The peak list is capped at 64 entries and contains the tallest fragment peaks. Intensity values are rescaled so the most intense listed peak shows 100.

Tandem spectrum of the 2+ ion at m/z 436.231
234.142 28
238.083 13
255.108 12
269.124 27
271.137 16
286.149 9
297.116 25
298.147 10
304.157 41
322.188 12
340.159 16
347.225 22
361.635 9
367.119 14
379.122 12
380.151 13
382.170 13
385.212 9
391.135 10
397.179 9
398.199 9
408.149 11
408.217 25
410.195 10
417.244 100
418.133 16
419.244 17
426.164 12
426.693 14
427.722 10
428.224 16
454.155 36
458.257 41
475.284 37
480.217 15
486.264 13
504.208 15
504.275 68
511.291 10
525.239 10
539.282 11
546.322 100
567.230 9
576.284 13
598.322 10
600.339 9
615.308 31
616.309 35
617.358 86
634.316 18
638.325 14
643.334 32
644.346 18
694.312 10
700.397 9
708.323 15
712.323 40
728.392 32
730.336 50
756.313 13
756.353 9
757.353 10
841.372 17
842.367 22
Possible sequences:
* GNT[-18.0106]AAQLSK (85%)
Mods: dehydration on T3; Molecular formula: C36H62N12O13; Theoretical neutral mass: 870.4559 Da; Explained intensity: 34%; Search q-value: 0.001; Protein: Leukocyte elastase inhibitor (SERPINB1, P30740); Residues: 48-56; Organism: Homo sapiens; Precursor neutral mass: 870.447 Da
Explained peaks:
234.142 y2+
347.225 y3+
475.284 y4+
546.322 y5+
617.358 y6+
700.397 y7+
255.108 b3+
397.179 b5+
525.239 b6+
638.325 b7+
458.257 y4-NH3+
600.339 y6-NH3+
238.083 b3-NH3+
380.151 b5-NH3+
708.323 b8-NH3+
427.722 precursor-NH3++
269.124 int NT[-18.0106]A
271.137 int AAQ
340.159 int NT[-18.0106]AA

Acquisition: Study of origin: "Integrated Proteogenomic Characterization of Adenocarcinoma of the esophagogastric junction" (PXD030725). The sample was taken from Homo sapiens. The sample: material: esophagogastric junction tissue. Enzymatic digestion was performed using trypsin. Data acquired on autoflex.